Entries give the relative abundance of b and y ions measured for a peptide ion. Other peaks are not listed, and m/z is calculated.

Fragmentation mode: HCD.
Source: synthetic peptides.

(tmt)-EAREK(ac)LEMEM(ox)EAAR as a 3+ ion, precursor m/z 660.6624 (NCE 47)
1. 175.119 100 <y1>
2. 246.156 8 <y2>
3. 293.679 13 <b3++>
4. 317.193 34 <y3>
5. 358.200 4 <b4++>
6. 359.213 26 <b1>
7. 430.250 15 <b2>
8. 443.253 14 <b5++>
9. 446.236 14 <y4>
10. 499.795 12 <b6++>
11. 564.317 76 <b7++>
12. 629.837 25 <b8++>
13. 694.358 34 <b9++>
14. 715.394 56 <b4>
15. 1127.626 8 <b7>

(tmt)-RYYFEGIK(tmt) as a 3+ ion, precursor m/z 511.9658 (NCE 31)
1. 193.639 6 <b1++>
2. 275.171 4 <b2++>
3. 356.703 5 <b3++>
4. 376.276 70 <y1>
5. 386.271 7 <b1>
6. 430.237 10 <b4++>
7. 489.360 17 <y2>
8. 494.758 42 <b5++>
9. 523.269 26 <b6++>
10. 546.381 100 <y3>
11. 579.811 11 <b7++>
12. 675.424 40 <y4>
13. 822.492 17 <y5>
14. 859.466 7 <b4>
15. 985.556 5 <y6>
16. 988.509 9 <b5>
17. 1045.530 14 <b6>
18. 1158.615 9 <b7>

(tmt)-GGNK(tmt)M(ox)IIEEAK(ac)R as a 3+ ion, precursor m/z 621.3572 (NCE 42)
1. 175.119 100 <y1>
2. 287.192 10 <b1>
3. 344.213 10 <b2>
4. 345.224 9 <y2>
5. 408.261 34 <b4++>
6. 416.262 50 <y3>
7. 458.256 15 <b3>
8. 481.778 8 <b5++>
9. 538.320 8 <b6++>
10. 545.304 32 <y4>
11. 594.862 4 <b7++>
12. 659.384 8 <b8++>
13. 674.347 19 <y5>
14. 723.905 4 <b9++>
15. 787.431 19 <y6>
16. 788.440 14 <y11++>
17. 900.515 15 <y7>